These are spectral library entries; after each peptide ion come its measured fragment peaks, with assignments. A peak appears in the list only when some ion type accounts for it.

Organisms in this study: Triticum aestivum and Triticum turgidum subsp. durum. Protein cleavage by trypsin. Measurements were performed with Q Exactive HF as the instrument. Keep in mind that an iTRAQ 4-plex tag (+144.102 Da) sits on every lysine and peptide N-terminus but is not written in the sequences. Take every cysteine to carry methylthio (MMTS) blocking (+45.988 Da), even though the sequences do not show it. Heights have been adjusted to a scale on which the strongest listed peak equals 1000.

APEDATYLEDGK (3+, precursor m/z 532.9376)
1) Mz:136.08 | int:1000 | ion:immonium Y
2) Mz:348.24 | int:767 | ion:y2
3) Mz:711.34 | int:405 | ion:b6-H2O
4) Mz:145.11 | int:386 | ion:whole tag
5) Mz:291.21 | int:352 | ion:y1
6) Mz:463.26 | int:329 | ion:y3
7) Mz:557.27 | int:252 | ion:b4
8) Mz:628.30 | int:218 | ion:b5
9) Mz:729.35 | int:201 | ion:b6
10) Mz:592.31 | int:179 | ion:y4
11) Mz:574.29 | int:119 | ion:y4-H2O
12) Mz:413.16 | int:114 | ion:int. PEDA
13) Mz:892.42 | int:109 | ion:b7
14) Mz:188.15 | int:91 | ion:a1
15) Mz:102.06 | int:66 | ion:immonium E
Probability correct: 0.99

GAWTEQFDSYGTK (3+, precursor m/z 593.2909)
1) Mz:449.28 | int:1000 | ion:y3
2) Mz:120.08 | int:613 | ion:immonium F
3) Mz:817.39 | int:605 | ion:b6
4) Mz:689.34 | int:579 | ion:b5
5) Mz:542.28 | int:521 | ion:b4-H2O
6) Mz:291.21 | int:463 | ion:y1
7) Mz:699.38 | int:454 | ion:y5
8) Mz:136.08 | int:450 | ion:immonium Y
9) Mz:459.25 | int:372 | ion:b3
10) Mz:431.26 | int:353 | ion:a3
11) Mz:145.11 | int:319 | ion:whole tag
12) Mz:612.34 | int:314 | ion:y4
13) Mz:392.26 | int:300 | ion:y2
14) Mz:814.40 | int:283 | ion:y6
15) Mz:671.33 | int:275 | ion:b5-H2O
16) Mz:560.29 | int:248 | ion:b4
17) Mz:273.17 | int:218 | ion:b2
18) Mz:102.06 | int:152 | ion:immonium E
19) Mz:961.47 | int:131 | ion:y7
20) Mz:1148.51 | int:121 | ion:b9-H2O
21) Mz:101.07 | int:119 | ion:immonium Q
22) Mz:1079.49 | int:103 | ion:b8
23) Mz:263.10 | int:87 | ion:int. FD
24) Mz:681.36 | int:78 | ion:y5-H2O
25) Mz:964.46 | int:78 | ion:b7
26) Mz:799.39 | int:73 | ion:b6-H2O
27) Mz:245.17 | int:70 | ion:a2
28) Mz:202.13 | int:70 | ion:b1
29) Mz:661.34 | int:67 | ion:a5
30) Mz:943.46 | int:63 | ion:y7-H2O
31) Mz:789.40 | int:61 | ion:a6
32) Mz:1166.51 | int:56 | ion:b9
Probability correct: 0.99

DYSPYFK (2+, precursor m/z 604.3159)
1) Mz:1207.63 | int:1000 | ion:precursor
2) Mz:698.40 | int:537 | ion:y4
3) Mz:260.13 | int:349 | ion:b1
4) Mz:438.28 | int:246 | ion:y2
5) Mz:291.21 | int:232 | ion:y1
6) Mz:785.43 | int:222 | ion:y5
7) Mz:145.11 | int:164 | ion:whole tag
8) Mz:948.49 | int:151 | ion:y6
9) Mz:510.23 | int:104 | ion:b3
10) Mz:136.08 | int:90 | ion:immonium Y
11) Mz:492.22 | int:74 | ion:b3-H2O
12) Mz:423.20 | int:64 | ion:b2
13) Mz:482.23 | int:59 | ion:a3
14) Mz:120.08 | int:53 | ion:immonium F
Probability correct: 0.99